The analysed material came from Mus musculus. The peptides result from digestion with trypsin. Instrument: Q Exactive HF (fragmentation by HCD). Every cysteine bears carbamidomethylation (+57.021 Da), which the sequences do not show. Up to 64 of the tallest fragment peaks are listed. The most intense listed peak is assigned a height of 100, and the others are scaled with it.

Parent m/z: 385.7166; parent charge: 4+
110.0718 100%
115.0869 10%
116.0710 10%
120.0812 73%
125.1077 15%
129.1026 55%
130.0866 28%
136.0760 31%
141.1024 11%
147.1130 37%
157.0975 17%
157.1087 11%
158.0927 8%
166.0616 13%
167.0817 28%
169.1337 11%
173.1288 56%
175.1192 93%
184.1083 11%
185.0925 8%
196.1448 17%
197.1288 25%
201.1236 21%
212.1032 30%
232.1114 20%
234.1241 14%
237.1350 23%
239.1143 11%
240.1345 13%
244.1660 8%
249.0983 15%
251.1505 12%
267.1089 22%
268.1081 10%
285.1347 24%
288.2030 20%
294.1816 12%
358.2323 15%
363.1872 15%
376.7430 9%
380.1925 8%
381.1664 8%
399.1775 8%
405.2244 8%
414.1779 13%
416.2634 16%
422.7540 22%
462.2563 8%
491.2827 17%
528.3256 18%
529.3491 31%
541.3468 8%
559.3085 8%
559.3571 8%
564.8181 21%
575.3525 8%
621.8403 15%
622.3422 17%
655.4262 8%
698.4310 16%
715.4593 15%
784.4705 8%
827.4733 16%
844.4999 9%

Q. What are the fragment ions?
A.
175.1192	y1
715.4593	y6
358.2323	y6++
844.4999	y7
422.7540	y7++
491.2827	y8++
564.8181	y9++
621.8403	y10++
201.1236	b2
157.1087	y1-H2O
158.0927	y1-NH3
528.3256	y4-NH3
698.4310	y6-NH3
827.4733	y7-NH3
173.1288	a2
157.0975	SP-CO internal
167.0817	SP-H2O internal
184.1083	PN-CO internal
185.0925	SP internal
212.1032	PN internal
239.1143	HE-CO internal
249.0983	HE-H2O internal
267.1089	HE internal
285.1347	FH internal
399.1775	NFH internal
414.1779	FHE internal
110.0718	immonium H
120.0812	immonium F
622.3422	y10++ iso1

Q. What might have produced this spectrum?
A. {"LSPNFHEAVTLRR": "99%"}

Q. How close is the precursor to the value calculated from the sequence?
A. The calculated m/z is 385.7152, so the error is +3.6 ppm.